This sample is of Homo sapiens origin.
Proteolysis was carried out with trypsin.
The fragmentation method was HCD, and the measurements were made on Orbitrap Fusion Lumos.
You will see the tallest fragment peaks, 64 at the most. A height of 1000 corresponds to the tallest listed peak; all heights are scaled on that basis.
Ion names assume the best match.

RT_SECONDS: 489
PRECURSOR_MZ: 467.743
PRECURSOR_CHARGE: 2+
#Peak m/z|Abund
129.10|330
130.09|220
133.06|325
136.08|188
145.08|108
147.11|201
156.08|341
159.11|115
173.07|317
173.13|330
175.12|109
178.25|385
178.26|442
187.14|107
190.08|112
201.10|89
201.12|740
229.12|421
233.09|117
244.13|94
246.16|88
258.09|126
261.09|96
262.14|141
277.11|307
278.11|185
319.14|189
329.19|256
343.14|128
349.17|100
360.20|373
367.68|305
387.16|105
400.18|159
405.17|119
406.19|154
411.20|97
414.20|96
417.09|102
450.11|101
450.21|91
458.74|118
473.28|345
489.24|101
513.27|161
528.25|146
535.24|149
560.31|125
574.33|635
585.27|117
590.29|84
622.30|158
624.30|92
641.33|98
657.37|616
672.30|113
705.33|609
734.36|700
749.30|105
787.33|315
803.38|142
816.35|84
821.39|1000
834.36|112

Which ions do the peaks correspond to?
173.13 (a2); 175.12 (y1); 201.12 (b2); 343.14 (b3-H2O); 360.20 (y3); 367.68 (y6++); 411.20 (y7++); 458.74 (precursor-H2O++); 473.28 (y4); 574.33 (y5); 734.36 (y6); 803.38 (y7-H2O); 821.39 (y7)

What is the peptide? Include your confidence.
ISC(+57.02)TIANR - 0.99

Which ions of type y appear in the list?
y1, y3, y4, y5, y6 and y7.

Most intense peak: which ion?
The signal at m/z 821.39 corresponds to y7, namely the last 7 residues (SCTIANR), charge 1+.

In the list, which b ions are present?
b2.

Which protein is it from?
Fibronectin (FN1, P02751), residues 133 to 140.